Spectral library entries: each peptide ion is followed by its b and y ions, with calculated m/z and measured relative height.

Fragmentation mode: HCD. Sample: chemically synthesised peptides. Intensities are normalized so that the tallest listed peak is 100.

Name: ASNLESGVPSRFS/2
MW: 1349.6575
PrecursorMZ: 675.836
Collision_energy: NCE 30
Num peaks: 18
106.050 1 y1+
159.076 3 b2+
253.118 2 y2+
273.119 27 b3+
386.203 12 b4+
409.219 2 y3+
496.251 3 y4+
515.246 6 b5+
593.304 100 y5+
602.278 2 b6+
659.299 3 b7+
692.373 7 y6+
749.394 28 y7+
758.368 4 b8+
836.426 65 y8+
965.469 44 y9+
1078.553 9 y10+
1192.596 2 y11+

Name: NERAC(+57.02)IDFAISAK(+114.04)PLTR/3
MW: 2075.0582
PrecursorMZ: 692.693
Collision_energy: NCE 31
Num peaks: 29
175.119 6 y1+
243.655 2 y4++
276.167 2 y2+
316.134 4 b5++
364.724 8 y5++
400.243 7 y6++
430.190 15 b7++
443.759 21 y7++
471.231 2 b4+
486.303 57 y4+
500.301 11 y8++
503.724 22 b8++
535.819 3 y9++
539.243 15 b9++
595.785 2 b10++
631.262 4 b5+
639.301 5 b11++
728.441 22 y5+
744.346 4 b6+
795.888 3 b13++
799.478 32 y6+
859.373 40 b7+
886.510 100 y7+
999.595 28 y8+
1006.441 18 b8+
1070.632 8 y9+
1077.478 57 b9+
1190.562 13 b10+
1277.594 2 b11+

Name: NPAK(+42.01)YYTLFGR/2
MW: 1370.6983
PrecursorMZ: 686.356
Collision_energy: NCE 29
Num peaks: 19
175.119 3 y1+
212.103 29 b2+
232.140 11 y2+
283.140 16 b3+
379.209 14 y3+
453.246 20 b4+
492.293 11 y4+
545.290 5 y8++
580.809 2 y9++
593.341 23 y5+
616.309 6 b5+
629.335 68 y10++
756.404 55 y6+
779.372 2 b6+
880.420 1 b7+
919.467 100 y7+
1089.573 72 y8+
1160.610 26 y9+
1257.663 1 y10+

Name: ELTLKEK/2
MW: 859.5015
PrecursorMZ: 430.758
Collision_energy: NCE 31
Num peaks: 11
147.113 64 y1+
243.134 18 b2+
276.155 38 y2+
309.695 33 y5++
344.182 4 b3+
366.237 7 y6++
404.250 67 y3+
517.334 42 y4+
618.382 100 y5+
714.403 8 b6+
731.466 8 y6+

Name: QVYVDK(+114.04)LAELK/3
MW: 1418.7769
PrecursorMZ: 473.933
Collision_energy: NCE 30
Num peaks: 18
147.113 30 y1+
228.134 13 b2+
230.642 1 y4++
260.197 55 y2+
287.184 3 y5++
389.239 16 y3+
391.198 5 b3+
408.253 11 y6++
460.277 100 y4+
465.766 15 y7++
490.266 2 b4+
515.301 11 y8++
573.361 63 y5+
596.832 9 y9++
605.293 6 b5+
815.499 7 y6+
930.525 25 y7+
1029.594 5 y8+

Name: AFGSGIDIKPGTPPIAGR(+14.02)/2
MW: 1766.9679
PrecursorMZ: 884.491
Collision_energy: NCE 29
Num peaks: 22
189.135 4 y1+
246.156 1 y2+
420.188 3 b5+
440.256 1 y9++
504.303 5 y10++
533.272 3 b6+
560.846 5 y11++
618.359 3 y12++
624.383 16 y6+
648.299 19 b7+
703.412 4 y14++
746.928 3 y15++
761.383 11 b8+
775.438 8 y16++
782.452 5 y8+
848.973 1 y17++
879.505 100 y9+
889.478 6 b9+
1007.600 23 y10+
1120.684 17 y11+
1144.600 4 b12+
1235.711 11 y12+

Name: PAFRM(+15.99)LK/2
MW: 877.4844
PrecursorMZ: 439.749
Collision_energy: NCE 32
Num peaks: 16
147.113 58 y1+
169.097 71 b2+
236.637 6 b4++
260.197 10 y2+
310.155 27 b5++
316.166 4 b3+
355.705 10 y5++
366.697 12 b6++
391.223 31 y6++
407.232 8 y3+
472.267 15 b4+
563.333 12 y4+
619.302 17 b5+
710.402 65 y5+
732.386 21 b6+
781.439 100 y6+

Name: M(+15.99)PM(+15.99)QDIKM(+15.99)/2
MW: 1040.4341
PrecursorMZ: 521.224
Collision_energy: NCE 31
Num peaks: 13
166.053 100 y1+
245.095 22 b2+
294.148 66 y2+
392.131 11 b3+
399.180 10 y6++
407.232 52 y3+
447.707 42 y7++
522.259 12 y4+
635.216 27 b5+
650.318 14 y5+
797.353 17 y6+
876.395 6 b7+
894.406 14 y7+

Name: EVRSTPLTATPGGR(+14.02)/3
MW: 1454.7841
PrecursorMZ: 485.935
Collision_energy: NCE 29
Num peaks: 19
189.135 7 y1+
200.619 26 y4++
251.143 13 y5++
303.178 11 y3+
335.680 19 b6++
337.185 4 y7++
392.222 4 b7++
400.230 100 y4+
442.745 11 b8++
478.264 4 b9++
501.278 24 y5+
572.315 24 y6+
573.299 25 b5+
673.363 23 y7+
783.436 28 b7+
786.447 1 y8+
884.484 11 b8+
955.521 12 b9+
1056.568 4 b10+

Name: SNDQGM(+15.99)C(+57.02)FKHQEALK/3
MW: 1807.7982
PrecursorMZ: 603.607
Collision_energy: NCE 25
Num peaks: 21
147.113 10 y1+
202.082 36 b2+
260.197 2 y2+
317.109 19 b3+
331.234 3 y3+
363.201 4 y6++
445.168 4 b4+
460.277 2 y4+
500.782 2 y8++
580.798 6 y9++
588.335 3 y5+
654.315 7 y10++
675.272 1 b11++
682.826 71 y11++
725.394 8 y6+
746.855 40 y12++
775.312 3 b13++
804.369 100 y13++
831.854 7 b14++
853.489 1 y7+
861.390 6 y14++

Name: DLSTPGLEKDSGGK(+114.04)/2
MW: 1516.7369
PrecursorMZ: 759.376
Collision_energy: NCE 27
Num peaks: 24
229.118 32 b2+
261.156 10 y1+
316.150 11 b3+
318.177 6 y2+
375.199 4 y3+
417.198 4 b4+
462.231 6 y4+
551.280 89 y10++
577.258 3 y5+
601.804 25 y11++
645.320 11 y12++
684.356 3 b7+
701.862 3 y13++
705.353 8 y6+
834.395 10 y7+
947.479 4 y8+
1004.501 9 y9+
1056.521 3 b10+
1101.553 100 y10+
1143.553 2 b11+
1200.574 2 b12+
1202.601 5 y11+
1257.596 2 b13+
1289.633 7 y12+

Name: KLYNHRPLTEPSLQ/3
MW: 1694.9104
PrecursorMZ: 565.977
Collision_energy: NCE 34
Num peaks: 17
147.076 100 y1+
242.186 4 b2+
260.160 13 y2+
405.250 3 b3+
406.730 1 b6++
444.245 2 y4+
511.798 3 b8++
562.322 4 b9++
626.844 41 b10++
646.341 2 y11++
656.352 4 b5+
675.370 13 b11++
718.886 40 b12++
775.428 10 b13++
812.453 4 b6+
1252.680 4 b10+
1436.765 1 b12+